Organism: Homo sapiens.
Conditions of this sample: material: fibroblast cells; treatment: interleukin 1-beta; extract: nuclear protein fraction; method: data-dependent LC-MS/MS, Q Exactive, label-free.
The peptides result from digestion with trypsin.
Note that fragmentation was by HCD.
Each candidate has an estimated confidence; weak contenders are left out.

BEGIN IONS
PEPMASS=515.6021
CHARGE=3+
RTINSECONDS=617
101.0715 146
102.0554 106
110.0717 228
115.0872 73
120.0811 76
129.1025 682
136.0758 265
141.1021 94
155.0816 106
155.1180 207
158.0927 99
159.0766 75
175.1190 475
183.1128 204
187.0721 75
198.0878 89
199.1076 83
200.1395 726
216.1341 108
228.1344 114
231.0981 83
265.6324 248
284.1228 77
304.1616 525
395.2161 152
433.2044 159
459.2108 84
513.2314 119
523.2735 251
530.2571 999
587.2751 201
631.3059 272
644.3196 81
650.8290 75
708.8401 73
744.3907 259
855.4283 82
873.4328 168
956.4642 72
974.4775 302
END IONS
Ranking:
#1 NLQSKTELTPEER: almost certain
PTMs: none
Elemental formula: C64H109N19O25
Monoisotopic mass: 1543.7842 Da
Measured neutral mass: 1543.784 Da
Ions assigned: imm(Q) = 101.0715; imm(E) = 102.0554; y1-NH3 = 158.0927; y1 = 175.1190; TP internal = 199.1076; a2 = 200.1395; SK internal = 216.1341; b2 = 228.1344; TE internal = 231.0981; y4++ = 265.6324; y2 = 304.1616; y3 = 433.2044; y4-NH3 = 513.2314; y4 = 530.2571; y5 = 631.3059; y11-NH3++ = 650.8290; y6 = 744.3907; y7-H2O = 855.4283; y7 = 873.4328; y8-H2O = 956.4642; y8 = 974.4775